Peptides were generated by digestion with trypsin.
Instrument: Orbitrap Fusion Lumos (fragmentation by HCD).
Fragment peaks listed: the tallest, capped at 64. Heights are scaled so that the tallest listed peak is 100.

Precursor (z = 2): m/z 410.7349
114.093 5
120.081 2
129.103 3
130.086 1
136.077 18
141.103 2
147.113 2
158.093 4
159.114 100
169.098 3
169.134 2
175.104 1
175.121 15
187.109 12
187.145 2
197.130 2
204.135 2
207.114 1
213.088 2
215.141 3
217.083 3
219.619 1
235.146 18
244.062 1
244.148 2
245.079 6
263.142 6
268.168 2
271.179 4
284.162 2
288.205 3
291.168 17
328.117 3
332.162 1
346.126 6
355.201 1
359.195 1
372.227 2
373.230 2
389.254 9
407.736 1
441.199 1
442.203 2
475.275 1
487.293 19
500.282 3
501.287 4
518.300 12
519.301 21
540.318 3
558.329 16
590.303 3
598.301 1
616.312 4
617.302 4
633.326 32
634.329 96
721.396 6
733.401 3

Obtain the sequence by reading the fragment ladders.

The precursor at m/z 410.7349, charge 2+, has a neutral mass of 819.455 Da.

y ladder, read from the C-terminal end, beginning with water plus a proton (19.018):
y1 147.113: +128.095 = K
y2 204.135: +57.022 = G
y3 291.168: +87.033 = S
y5 487.293: +196.125 = a mass that would fit P + V
y6 558.329: +71.036 = A
y7 721.396: +163.067 = Y
Subtracting the last y ion from MH+: 99.07 = V

Result: VYA<gap 196.125>SGK, incomplete where a mass is shown.

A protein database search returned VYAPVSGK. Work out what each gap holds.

PV weighs 196.121, for the gap of 196.125.
Calculated mass 819.449 Da; observed 819.455 Da.

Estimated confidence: 0.99
Annotation:
| m/z | ion |
|---|---|
| 129.103 | y1-H2O+ |
| 130.086 | y1-NH3+ |
| 136.077 | immonium Y |
| 147.113 | y1+ |
| 187.109 | y2-NH3+ |
| 204.135 | y2+ |
| 235.146 | a2+ |
| 244.148 | y5++ |
| 263.142 | b2+ |
| 268.168 | int APV |
| 284.162 | int PVS |
| 291.168 | y3+ |
| 332.162 | int YAP |
| 355.201 | int APVS |
| 372.227 | y4-H2O+ |
| 487.293 | y5+ |
| 540.318 | y6-H2O+ |
| 558.329 | y6+ |
| 721.396 | y7+ |